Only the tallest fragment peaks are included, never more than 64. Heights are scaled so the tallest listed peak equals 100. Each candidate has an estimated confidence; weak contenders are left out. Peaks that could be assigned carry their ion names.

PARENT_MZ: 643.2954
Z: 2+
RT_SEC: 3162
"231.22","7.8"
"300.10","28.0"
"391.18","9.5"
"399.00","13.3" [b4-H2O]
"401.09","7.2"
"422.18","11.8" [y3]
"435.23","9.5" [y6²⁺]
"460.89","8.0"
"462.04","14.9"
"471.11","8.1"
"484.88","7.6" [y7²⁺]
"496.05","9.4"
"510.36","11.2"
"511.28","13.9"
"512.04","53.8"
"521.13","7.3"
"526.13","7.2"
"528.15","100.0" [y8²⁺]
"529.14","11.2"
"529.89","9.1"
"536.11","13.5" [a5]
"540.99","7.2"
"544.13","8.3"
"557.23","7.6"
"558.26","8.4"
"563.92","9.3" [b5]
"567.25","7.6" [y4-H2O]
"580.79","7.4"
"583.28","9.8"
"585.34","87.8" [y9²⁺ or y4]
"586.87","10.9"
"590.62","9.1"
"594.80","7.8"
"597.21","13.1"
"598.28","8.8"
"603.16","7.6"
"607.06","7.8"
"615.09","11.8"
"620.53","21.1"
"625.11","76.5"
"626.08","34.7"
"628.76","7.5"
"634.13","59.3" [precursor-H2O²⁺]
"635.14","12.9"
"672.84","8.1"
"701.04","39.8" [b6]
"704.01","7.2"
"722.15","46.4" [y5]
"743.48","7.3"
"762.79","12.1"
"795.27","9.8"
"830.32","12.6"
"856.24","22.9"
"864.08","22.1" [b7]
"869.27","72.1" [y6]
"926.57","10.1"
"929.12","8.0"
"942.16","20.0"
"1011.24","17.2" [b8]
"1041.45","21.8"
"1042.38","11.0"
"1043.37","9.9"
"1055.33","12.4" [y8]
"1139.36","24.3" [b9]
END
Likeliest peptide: DDSVFHYFQK
Assignment confidence: high
Monoisotopic mass: 1284.5775 Da
Precursor error: -1.0 ppm
Cleavages seen: 8 of 9
Observed mass: 1284.576 Da

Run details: Protein digestion was performed with trypsin. Measured on Orbitrap Fusion Lumos (CID). Fragment masses are of low resolution, good to about 0.5 m/z.